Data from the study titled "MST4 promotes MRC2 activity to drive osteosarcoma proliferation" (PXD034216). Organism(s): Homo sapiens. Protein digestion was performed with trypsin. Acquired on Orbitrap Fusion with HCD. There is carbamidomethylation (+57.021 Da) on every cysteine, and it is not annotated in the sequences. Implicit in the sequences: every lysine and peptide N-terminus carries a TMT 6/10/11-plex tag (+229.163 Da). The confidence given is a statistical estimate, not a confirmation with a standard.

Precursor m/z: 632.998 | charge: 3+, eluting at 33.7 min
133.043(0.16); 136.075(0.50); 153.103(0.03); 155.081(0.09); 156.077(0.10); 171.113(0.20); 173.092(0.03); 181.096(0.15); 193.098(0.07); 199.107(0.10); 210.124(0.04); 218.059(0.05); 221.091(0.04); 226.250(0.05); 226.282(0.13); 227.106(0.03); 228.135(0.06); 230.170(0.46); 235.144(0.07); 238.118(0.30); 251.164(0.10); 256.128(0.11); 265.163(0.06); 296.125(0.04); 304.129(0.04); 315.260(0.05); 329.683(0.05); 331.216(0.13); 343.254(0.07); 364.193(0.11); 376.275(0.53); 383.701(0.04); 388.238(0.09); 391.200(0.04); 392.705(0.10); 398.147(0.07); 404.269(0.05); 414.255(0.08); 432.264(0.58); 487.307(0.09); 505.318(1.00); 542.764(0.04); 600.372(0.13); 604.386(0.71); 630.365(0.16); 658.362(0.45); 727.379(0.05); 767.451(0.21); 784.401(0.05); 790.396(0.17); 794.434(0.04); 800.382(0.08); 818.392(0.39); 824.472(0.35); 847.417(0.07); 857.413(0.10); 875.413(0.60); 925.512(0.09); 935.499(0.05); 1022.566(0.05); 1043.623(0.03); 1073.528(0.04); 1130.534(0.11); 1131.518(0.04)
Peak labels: 376.275: y1 +K, 505.318: y2 +E, 604.386: y3 +V, 767.451: y4 +Y, 824.472: y5 +G, 925.512: y6 +T, 1022.566: y7 +P, 331.216: b1 +T, 432.264: b2 +T, 658.362: b4 +PE, 818.392: b5 +C, 875.413: b6 +G, 1130.534: b9 +PTG, 487.307: y2-H2O, 414.255: b2-H2O, 800.382: b5-H2O, 404.269: a2, 630.365: a4, 790.396: a5, 847.417: a6, 155.081: int GP, 171.113: int TP-CO, 181.096: int TP-H2O, 193.098: int GY-CO, 199.107: int TP, 218.059: int CG, 221.091: int GY, 238.118: int GPT-H2O, 256.128: int GPT, 133.043: imm(C(cam)), 136.075: imm(Y), 230.170: cleaved tag
Best match: TTPECGPTGYVEK
Match probability: 0.99
Also possible: none in contention
Modified residues: only the fixed ones
Chemical formula: C77[13C]8H135N17[15N]2O27S
Calculated monoisotopic mass: 1895.9705 Da
Intensity explained: 80%
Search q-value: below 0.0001
Observed mass: 1895.972 Da
Order not fixed by the main ion series: P3-E4